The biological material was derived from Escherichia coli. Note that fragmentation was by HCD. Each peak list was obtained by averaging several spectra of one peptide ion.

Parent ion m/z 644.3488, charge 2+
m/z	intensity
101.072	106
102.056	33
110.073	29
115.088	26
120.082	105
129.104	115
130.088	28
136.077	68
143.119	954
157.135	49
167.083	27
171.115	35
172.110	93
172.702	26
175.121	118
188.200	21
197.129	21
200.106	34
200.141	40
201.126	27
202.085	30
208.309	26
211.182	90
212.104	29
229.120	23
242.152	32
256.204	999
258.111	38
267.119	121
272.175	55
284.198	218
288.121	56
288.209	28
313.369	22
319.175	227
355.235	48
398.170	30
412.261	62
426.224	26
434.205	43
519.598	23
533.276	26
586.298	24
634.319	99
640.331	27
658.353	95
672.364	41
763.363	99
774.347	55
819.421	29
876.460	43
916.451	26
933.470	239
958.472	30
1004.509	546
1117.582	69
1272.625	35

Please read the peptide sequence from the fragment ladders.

Taking the precursor at m/z 644.3488 with its charge of 2+, we get a neutral mass of 1286.683 Da.

The y-ion series, read from the C-terminus, with a start of 19.018 (water plus a proton):
y1 175.121: +156.103 = R
y3 319.175: +144.054 = a gap consistent with G + S
y4 434.205: +115.030 = D
y5 533.276: +99.071 = V
y6 634.319: +101.043 = T
y7 763.363: +129.044 = E
y8 876.460: +113.097 = L/I
y9 933.470: +57.010 = G
y10 1004.509: +71.039 = A
y11 1117.582: +113.073 = L/I
Gap between the last y ion and the whole peptide (MH+): 170.11 = a gap consistent with A + V, or G + L/I

The b series goes from the N-terminus, and its starting value is a proton (1.007):
b? 171.115: +170.108 = a gap consistent with A + V, or G + L/I
b? 284.198: +113.083 = L/I
b? 355.235: +71.037 = A
b? 412.261: +57.026 = G

What the steps support is [gap 170.108]LAGLETVD[gap 144.054]R; they leave the rest open. Any L could be I.

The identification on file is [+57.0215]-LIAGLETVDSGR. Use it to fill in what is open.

170.108: [+57.0215]-L, 170.106 by calculation
144.054: SG, 144.053 by calculation
Whole peptide: calculated 1286.683 Da, measured 1286.683.

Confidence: very high, 99%
Marked peaks: y1 = 175.121 | y3 = 319.175 | y4 = 434.205 | y5 = 533.276 | y6 = 634.319 | y7 = 763.363 | y8 = 876.460 | y9 = 933.470 | y10 = 1004.509 | y11 = 1117.582 | b1 = 171.115 | b2 = 284.198 | b3 = 355.235 | b4 = 412.261 | y9-NH3 = 916.451 | a1 = 143.119 | a2 = 256.204 | int TV = 201.126 | int IAG = 242.152 | imm E = 102.056